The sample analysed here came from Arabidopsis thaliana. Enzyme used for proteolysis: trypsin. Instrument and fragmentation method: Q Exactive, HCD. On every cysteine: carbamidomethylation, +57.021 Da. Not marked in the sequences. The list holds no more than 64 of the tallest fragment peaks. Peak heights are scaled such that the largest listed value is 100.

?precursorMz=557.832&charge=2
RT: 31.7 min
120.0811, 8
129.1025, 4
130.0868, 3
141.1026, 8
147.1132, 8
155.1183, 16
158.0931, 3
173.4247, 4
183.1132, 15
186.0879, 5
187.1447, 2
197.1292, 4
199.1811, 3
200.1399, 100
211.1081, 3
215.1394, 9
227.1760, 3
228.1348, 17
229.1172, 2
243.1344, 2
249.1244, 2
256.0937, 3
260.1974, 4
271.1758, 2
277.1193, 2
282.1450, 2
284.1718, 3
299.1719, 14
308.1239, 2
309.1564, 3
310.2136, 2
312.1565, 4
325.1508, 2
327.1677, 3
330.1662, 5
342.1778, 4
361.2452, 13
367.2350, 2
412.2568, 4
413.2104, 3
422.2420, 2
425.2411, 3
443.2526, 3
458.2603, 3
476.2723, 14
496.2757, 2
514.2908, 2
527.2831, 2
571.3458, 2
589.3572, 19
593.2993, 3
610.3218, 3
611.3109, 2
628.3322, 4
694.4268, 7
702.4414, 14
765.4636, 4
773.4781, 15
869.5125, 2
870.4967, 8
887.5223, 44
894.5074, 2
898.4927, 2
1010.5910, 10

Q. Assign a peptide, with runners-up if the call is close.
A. NINALLDTLK (90%)

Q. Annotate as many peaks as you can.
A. y1 (147.11); y2 (260.20); y3 (361.25); y4 (476.27); y5 (589.36); y6 (702.44); y7 (773.48); y8 (887.52); b2 (228.13); b3 (342.18); b4 (413.21); y1-H2O (129.10); y1-NH3 (130.09); y4-H2O (458.26); y5-H2O (571.35); y8-H2O (869.51); y8-NH3 (870.50); b2-NH3 (211.11); b3-NH3 (325.15); a2 (200.14); int NA-CO (158.09); int NA (186.09); int TL-CO (187.14); int TL-H2O (197.13); int LL-CO (199.18); int TL (215.14); int LL (227.18); int LD (229.12); int INA (299.17); int LDT-H2O (312.16); int LDT (330.17); int INAL (412.26); int LLDT (443.25)

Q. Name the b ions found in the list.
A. b2, b3 and b4.

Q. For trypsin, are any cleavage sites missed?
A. No missed cleavages.